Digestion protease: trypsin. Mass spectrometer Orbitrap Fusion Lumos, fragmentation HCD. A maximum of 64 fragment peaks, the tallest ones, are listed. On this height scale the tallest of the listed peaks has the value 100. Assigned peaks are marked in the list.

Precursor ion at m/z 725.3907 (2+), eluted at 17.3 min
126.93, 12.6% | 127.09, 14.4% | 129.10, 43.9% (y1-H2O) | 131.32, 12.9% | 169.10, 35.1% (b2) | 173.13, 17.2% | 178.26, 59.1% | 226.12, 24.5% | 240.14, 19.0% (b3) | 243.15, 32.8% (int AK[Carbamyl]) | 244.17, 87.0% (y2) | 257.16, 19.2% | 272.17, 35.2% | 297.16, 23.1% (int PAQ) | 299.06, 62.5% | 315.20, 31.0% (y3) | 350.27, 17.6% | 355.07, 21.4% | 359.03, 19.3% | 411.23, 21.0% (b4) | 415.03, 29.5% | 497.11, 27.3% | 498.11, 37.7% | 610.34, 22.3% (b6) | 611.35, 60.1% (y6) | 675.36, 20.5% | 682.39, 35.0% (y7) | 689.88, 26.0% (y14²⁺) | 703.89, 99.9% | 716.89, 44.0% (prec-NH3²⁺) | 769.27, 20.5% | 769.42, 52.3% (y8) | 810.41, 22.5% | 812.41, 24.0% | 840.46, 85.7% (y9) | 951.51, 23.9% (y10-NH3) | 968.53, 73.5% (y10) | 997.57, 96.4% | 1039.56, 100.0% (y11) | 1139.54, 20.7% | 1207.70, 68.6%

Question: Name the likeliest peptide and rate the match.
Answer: APAK[Carbamyl]AQASAPAQAPK
Confidence in the match: strong

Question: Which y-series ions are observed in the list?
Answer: y2, y3, y6, y7, y8, y9, y10, y11 and y14.

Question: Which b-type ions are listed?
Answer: b2, b3, b4 and b6.

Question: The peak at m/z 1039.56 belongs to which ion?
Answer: m/z 1039.56 is assigned as y11, that is, the last 11 residues (AQASAPAQAPK), charge 1+.

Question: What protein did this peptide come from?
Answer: Large ribosomal subunit protein eL29 (Rpl29, P47915), residues 131 to 145.